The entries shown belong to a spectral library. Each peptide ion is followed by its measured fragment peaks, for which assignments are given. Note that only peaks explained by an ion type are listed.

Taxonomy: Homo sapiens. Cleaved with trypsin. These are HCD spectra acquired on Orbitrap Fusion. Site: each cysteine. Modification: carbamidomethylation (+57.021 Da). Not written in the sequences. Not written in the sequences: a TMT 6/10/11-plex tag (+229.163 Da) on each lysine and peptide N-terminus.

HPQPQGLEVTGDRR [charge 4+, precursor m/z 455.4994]
143.118,"78" internal-GL-CO
158.092,"46" y1-NH3
166.113,"164" y2(2+)
171.113,"59" internal-GL
175.118,"391" y1
184.117,"50" b1(2+)
198.123,"198" internal-PQ-CO
226.118,"362" internal-PQ
230.169,"955" cleaved tag
283.139,"96" internal-PQG
296.673,"136" b3(2+)
300.155,"55" internal-GLE
313.207,"47" y2-H2O
314.193,"68" y2-NH3
331.219,"209" y2
339.233,"294" a1
352.192,"73" y6(2+)
367.227,"999" b1
409.884,"39" y11(3+)
464.282,"66" b2
501.768,"210" y9(2+)
557.285,"196" y10-NH3(2+)
564.343,"54" a3
565.795,"133" y10(2+)
587.288,"117" y5-NH3
592.336,"140" b3
605.325,"45" y11-H2O(2+)
614.324,"350" y11(2+)
669.842,"98" y12-NH3(2+)
686.361,"71" y6-NH3
815.398,"66" y7-NH3
985.505,"69" y9-NH3
Match probability: 99%

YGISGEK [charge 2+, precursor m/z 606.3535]
136.075,"46" immonium Y
230.169,"999" cleaved tag
365.236,"123" a1
376.275,"266" y1
393.232,"133" b1
450.254,"158" b2
505.313,"37" y2
535.346,"101" a3
562.340,"111" y3
563.339,"148" b3
597.847,"25" p-NH3(2+)
631.359,"22" y4-H2O
649.371,"225" y4
707.389,"20" b5
762.459,"40" y5
808.434,"52" a6
819.477,"206" y6
836.435,"73" b6
Match probability: 99%